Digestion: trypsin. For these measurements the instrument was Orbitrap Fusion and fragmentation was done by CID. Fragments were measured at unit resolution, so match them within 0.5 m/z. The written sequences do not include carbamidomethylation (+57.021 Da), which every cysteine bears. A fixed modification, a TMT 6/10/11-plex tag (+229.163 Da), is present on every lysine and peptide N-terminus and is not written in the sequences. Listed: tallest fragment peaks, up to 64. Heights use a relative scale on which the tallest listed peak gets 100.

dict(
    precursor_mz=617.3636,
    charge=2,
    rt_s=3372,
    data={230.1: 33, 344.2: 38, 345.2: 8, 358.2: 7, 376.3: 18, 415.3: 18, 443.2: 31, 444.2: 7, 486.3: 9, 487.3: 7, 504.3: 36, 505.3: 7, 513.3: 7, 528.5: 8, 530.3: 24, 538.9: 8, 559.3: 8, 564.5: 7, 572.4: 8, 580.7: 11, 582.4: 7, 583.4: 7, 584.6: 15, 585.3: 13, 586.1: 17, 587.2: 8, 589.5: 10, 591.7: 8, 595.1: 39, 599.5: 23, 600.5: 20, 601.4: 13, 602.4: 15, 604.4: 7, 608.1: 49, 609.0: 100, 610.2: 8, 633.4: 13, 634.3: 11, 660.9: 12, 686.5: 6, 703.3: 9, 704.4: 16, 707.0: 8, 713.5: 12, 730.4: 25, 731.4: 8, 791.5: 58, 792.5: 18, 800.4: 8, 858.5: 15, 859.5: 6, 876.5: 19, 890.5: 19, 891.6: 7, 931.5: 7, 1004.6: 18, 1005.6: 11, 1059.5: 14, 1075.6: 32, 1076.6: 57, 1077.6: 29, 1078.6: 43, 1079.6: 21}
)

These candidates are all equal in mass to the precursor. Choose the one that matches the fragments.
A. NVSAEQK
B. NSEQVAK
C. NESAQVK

Answer: A
b and y ions matched to peaks: 12 for A, 4 for B and 4 for C.

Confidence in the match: 99%
Annotated peaks:
344.2  b1+
376.3  y1+
415.3  a2+
443.2  b2+
444.2  b2+ isotope
486.3  y2-H2O+
504.3  y2+
505.3  y2+ isotope
513.3  b3-NH3+
530.3  b3+
608.1  precursor-H2O++
633.4  y3+
686.5  y4-H2O+
704.4  y4+
730.4  b5+
731.4  b5+ isotope
791.5  y5+
792.5  y5+ isotope
858.5  b6+
859.5  b6+ isotope
890.5  y6+
891.6  y6+ isotope